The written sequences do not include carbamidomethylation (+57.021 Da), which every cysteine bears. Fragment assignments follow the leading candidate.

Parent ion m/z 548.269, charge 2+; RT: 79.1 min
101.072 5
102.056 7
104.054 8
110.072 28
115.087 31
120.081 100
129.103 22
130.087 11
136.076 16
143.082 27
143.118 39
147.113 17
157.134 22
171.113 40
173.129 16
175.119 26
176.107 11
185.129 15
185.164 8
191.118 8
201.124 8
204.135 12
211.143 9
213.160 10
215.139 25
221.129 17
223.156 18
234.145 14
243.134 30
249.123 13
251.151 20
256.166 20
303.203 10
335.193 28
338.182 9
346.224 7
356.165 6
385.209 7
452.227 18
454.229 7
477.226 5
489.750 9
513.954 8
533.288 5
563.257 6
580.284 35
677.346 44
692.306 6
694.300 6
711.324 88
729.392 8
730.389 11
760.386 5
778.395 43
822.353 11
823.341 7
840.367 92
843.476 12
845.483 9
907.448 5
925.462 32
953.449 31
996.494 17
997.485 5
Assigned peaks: y1 = 175.12, y2 = 338.18, y3 = 452.23, y4 = 580.28, y5 = 711.32, y5++ = 356.17, y6 = 840.37, y7 = 953.45, y7++ = 477.23, b2 = 143.08, b3 = 256.17, b4 = 385.21, y4-NH3 = 563.26, y5-NH3 = 694.30, y6-H2O = 822.35, y6-NH3 = 823.34, a2 = 115.09, immonium Q = 101.07, immonium E = 102.06, immonium M = 104.05, immonium Y = 136.08
Call: AALEMQNYR
Conf.: secure
Mods: none | Chemical formula: C46H74N14O15S | Monoisotopic mass: 1094.5179 Da | Backbone bonds with an ion: 7 of 8 | From protein: Protein Smaug homolog 2 (SAMD4B, Q5PRF9) | Position in protein: 538-546 | Taxon: Homo sapiens | Residues whose order the peaks leave open: none

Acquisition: Derived from Homo sapiens. Sample conditions: material: cell line; strain: TOV112D. Protease used: trypsin. Fragmentation was done with HCD.